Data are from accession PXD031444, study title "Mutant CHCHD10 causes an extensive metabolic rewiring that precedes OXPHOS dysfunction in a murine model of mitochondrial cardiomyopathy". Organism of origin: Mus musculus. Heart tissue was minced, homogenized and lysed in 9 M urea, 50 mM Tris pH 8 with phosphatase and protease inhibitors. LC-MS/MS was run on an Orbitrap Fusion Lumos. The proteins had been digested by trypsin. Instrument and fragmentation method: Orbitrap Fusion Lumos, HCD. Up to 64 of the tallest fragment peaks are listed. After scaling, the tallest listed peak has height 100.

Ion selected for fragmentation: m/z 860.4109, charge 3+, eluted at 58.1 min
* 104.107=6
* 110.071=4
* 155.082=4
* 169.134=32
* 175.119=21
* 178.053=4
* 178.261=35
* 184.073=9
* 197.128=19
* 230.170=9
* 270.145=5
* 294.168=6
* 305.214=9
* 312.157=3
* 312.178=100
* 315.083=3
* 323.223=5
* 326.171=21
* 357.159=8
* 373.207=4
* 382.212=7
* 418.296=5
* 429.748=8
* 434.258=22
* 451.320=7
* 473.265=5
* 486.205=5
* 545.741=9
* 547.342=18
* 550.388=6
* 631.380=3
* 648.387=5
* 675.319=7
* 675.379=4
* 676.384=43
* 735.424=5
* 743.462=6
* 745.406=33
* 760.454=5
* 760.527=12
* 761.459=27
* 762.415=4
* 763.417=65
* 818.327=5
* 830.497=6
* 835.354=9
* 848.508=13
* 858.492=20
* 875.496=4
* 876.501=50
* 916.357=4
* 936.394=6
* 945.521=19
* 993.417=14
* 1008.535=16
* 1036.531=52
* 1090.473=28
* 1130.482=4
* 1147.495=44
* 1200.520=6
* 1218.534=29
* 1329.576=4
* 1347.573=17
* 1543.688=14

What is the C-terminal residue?
R = arginine.

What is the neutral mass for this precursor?
2578.211 Da = 3 × (m/z − 1.00728).

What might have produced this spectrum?
[TMTpro]-ELESLC[Carbamidomethyl]PVEAGPGTC[Carbamidomethyl]TFDHR
Certainty: 0.99

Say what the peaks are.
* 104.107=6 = none
* 110.071=4 = Imm-H
* 155.082=4 = int(GP)
* 169.134=32 = int(PV-CO)
* 175.119=21 = y1
* 178.053=4 = none
* 178.261=35 = none
* 184.073=9 = none
* 197.128=19 = int(PV)
* 230.170=9 = none
* 270.145=5 = none
* 294.168=6 = y2-H2O
* 305.214=9 = intact tag
* 312.157=3 = none
* 312.178=100 = y2
* 315.083=3 = none
* 323.223=5 = none
* 326.171=21 = int(PVE)
* 357.159=8 = int(C[Carbamidomethyl]PV)
* 373.207=4 = none
* 382.212=7 = none
* 418.296=5 = none
* 429.748=8 = none
* 434.258=22 = b1
* 451.320=7 = none
* 473.265=5 = none
* 486.205=5 = int(C[Carbamidomethyl]PVE)
* 545.741=9 = y9^2
* 547.342=18 = b2
* 550.388=6 = none
* 631.380=3 = none
* 648.387=5 = a3
* 675.319=7 = y5
* 675.379=4 = none
* 676.384=43 = b3
* 735.424=5 = a4
* 743.462=6 = none
* 745.406=33 = b4-H2O
* 760.454=5 = none
* 760.527=12 = none
* 761.459=27 = none
* 762.415=4 = none
* 763.417=65 = b4
* 818.327=5 = y6-NH3
* 830.497=6 = none
* 835.354=9 = y6
* 848.508=13 = a5
* 858.492=20 = b5-H2O
* 875.496=4 = none
* 876.501=50 = b5
* 916.357=4 = none
* 936.394=6 = y7
* 945.521=19 = none
* 993.417=14 = y8
* 1008.535=16 = a6
* 1036.531=52 = b6
* 1090.473=28 = y9
* 1130.482=4 = none
* 1147.495=44 = y10
* 1200.520=6 = y11-H2O
* 1218.534=29 = y11
* 1329.576=4 = y12-H2O
* 1347.573=17 = y12
* 1543.688=14 = y14

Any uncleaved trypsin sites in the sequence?
No.

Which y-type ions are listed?
y1, y2, y5, y6, y7, y8, y9, y10, y11, y12 and y14.

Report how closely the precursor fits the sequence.
With a calculated m/z of 860.4112, the error comes to -0.3 ppm.